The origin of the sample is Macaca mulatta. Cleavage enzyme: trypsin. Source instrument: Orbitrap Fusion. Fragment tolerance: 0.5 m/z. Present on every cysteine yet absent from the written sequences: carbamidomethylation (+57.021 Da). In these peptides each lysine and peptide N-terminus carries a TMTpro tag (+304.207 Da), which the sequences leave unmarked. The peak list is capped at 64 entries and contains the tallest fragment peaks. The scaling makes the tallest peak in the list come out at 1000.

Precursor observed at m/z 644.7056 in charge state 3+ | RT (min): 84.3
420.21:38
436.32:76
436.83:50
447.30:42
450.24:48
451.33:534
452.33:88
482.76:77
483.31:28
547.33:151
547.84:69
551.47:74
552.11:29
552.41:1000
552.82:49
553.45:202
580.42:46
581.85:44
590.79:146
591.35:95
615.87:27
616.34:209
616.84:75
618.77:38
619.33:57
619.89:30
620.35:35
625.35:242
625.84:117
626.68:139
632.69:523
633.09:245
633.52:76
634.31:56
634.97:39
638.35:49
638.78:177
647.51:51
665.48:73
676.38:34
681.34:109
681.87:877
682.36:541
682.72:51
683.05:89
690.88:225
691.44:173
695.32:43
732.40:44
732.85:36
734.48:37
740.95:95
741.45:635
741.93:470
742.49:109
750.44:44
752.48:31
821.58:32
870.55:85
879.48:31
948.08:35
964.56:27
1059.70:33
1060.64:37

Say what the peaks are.
| m/z | ion |
|---|---|
| 451.33 | y(1) +K |
| 552.41 | y(2) +T |
| 665.48 | y(3) +L |
| 752.48 | y(4) +S |
| 964.56 | b(7) |
| 590.79 | b(9)^2 +ES |
| 690.88 | b(11)^2 +SL |
| 741.45 | b(12)^2 +T |
| 734.48 | y(4)-H2O |
| 625.35 | b(10)-H2O^2 |
| 681.87 | b(11)-H2O^2 |
| 638.78 | p-H2O^3 |
| 452.33 | y(1) 13C |

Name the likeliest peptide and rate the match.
{"ALGFEAAESSLTK": 0.99}

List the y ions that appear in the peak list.
y1, y2, y3 and y4.

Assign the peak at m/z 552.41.
It is y(2) at m/z 552.41: the last 2 residues (TK), charge 1+.